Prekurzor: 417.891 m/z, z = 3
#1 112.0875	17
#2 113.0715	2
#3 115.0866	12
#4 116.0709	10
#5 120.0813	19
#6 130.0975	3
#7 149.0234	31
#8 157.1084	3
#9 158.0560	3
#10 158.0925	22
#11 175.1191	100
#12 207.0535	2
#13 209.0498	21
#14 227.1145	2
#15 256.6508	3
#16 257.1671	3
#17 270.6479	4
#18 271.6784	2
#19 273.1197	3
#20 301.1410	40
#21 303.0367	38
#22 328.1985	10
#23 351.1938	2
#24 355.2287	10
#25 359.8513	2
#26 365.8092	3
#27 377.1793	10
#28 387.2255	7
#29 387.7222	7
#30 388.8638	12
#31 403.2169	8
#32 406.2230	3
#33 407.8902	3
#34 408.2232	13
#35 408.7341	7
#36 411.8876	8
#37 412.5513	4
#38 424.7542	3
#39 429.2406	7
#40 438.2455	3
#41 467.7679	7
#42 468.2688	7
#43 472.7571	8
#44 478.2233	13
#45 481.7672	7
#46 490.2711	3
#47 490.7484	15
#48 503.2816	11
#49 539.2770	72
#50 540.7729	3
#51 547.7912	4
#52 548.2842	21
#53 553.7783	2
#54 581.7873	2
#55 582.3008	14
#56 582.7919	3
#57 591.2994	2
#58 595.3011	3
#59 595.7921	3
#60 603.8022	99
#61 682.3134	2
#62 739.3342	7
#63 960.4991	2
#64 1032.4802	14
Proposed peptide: SR(+28.03)GR(+28.03)GGFTSDR - probable, 85%
PTMs: dimethylation on R2 and dimethylation on R4 | Calculated monoisotopic mass: 1250.6480 Da | Explained intensity: 42% | Bond coverage: 7 of 10 | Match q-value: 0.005 | Protein match: CCHC-type zinc finger nucleic acid binding protein (CNBP, P62633) | Residues: 31-41 | Species: Homo sapiens | Neutral mass: 1250.651 Da
Assigned peaks: 175.1191 is y1 | 377.1793 is y3 | 478.2233 is y4 | 682.3134 is y6 | 739.3342 is y7 | 490.7484 is y9(2+) | 257.1671 is b4(2+) | 387.7222 is b7(2+) | 438.2455 is b8(2+) | 481.7672 is b9(2+) | 539.2770 is b10(2+) | 157.1084 is y1-H2O | 158.0925 is y1-NH3 | 273.1197 is y2-NH3 | 429.2406 is b8-H2O(2+) | 472.7571 is b9-H2O(2+) | 411.8876 is parent-H2O(3+) | 112.0875 is immonium R-NH3 | 120.0813 is immonium F

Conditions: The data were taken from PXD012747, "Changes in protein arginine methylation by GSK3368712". The material is from Homo sapiens. Proteolytic enzyme: trypsin. MS/MS fragmentation: HCD.